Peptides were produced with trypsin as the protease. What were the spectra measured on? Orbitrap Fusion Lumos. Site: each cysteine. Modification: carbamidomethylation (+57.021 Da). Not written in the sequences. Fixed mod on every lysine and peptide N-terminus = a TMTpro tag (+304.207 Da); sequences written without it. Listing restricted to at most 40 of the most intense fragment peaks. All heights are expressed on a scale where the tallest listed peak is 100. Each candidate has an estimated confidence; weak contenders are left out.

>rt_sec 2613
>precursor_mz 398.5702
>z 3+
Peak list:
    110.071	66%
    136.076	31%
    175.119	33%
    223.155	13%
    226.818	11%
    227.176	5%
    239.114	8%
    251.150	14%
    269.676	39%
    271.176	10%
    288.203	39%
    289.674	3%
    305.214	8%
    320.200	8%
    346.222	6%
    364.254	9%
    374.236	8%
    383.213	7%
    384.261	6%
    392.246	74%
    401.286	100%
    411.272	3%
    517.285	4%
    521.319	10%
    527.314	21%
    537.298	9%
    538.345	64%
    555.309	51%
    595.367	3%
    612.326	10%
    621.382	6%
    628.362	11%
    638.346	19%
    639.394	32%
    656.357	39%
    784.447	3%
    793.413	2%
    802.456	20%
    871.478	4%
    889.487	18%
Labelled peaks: {"y1 +R": 175.119, "y2 +I": 288.203, "y3 +I": 401.286, "y4 +H": 538.345, "y4 2+": 269.676, "y5 +T": 639.394, "y5 2+": 320.200, "y6 +Y": 802.456, "b1 +S": 392.246, "b2 +Y": 555.309, "b3 +T": 656.357, "b4 +H": 793.413, "y2-NH3": 271.176, "y3-NH3": 384.261, "y4-NH3": 521.319, "y5-H2O": 621.382, "y6-H2O": 784.447, "b2-H2O": 537.298, "b3-H2O": 638.346, "a1": 364.254, "a2": 527.314, "a3": 628.362, "HI-CO internal": 223.155, "II internal": 227.176, "TH internal": 239.114, "HI internal": 251.150, "imm. H": 110.071, "imm. Y": 136.076, "intact tag": 305.214}
Peptide: SYTHIIR
How sure: near certain
Chemical formula: C48[13C]7H89N13[15N]2O14 | Precursor error: -0.1 ppm | Share of listed intensity explained: 91% | Bonds covered: 6 of 6 | Precursor neutral mass: 1192.689 Da | Order not fixed by the main ion series: none